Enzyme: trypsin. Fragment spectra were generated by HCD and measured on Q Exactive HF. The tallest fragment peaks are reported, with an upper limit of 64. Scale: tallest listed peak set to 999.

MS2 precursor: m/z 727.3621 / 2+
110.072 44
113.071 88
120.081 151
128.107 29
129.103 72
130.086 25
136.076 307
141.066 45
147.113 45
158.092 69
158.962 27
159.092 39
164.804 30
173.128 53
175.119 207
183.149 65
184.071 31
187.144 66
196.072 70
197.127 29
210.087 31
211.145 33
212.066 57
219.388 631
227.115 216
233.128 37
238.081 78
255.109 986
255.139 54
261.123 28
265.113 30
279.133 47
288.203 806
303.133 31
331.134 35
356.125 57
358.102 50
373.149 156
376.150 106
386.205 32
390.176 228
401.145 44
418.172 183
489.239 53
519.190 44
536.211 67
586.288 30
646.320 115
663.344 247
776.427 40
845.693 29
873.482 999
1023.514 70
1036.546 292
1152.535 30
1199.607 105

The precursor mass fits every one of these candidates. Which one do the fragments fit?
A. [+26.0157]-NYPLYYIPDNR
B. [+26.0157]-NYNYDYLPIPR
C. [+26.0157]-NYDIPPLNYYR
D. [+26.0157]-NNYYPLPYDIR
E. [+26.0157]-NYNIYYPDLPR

Final answer: D, [+26.0157]-NNYYPLPYDIR. Matched b and y fragment ions: 2 for A, 5 for B, 2 for C, 10 for D and 4 for E.

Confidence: fairly confident
Annotated peaks: a1 113.071, immonium Y 136.076, b1 141.066, y1-NH3 158.092, y1 175.119, internal-PL-CO 183.149, internal-PL 211.145, a2 227.115, internal-YP-CO 233.128, b2-NH3 238.081, b2 255.109, internal-YP 261.123, y2 288.203, internal-PYD 376.150, y3-NH3 386.205, a3 390.176, b3-NH3 401.145, b3 418.172, internal-PLPYD 586.288, y5-NH3 646.320, y5 663.344, y6 776.427, y7 873.482, y8 1036.546, y9 1199.607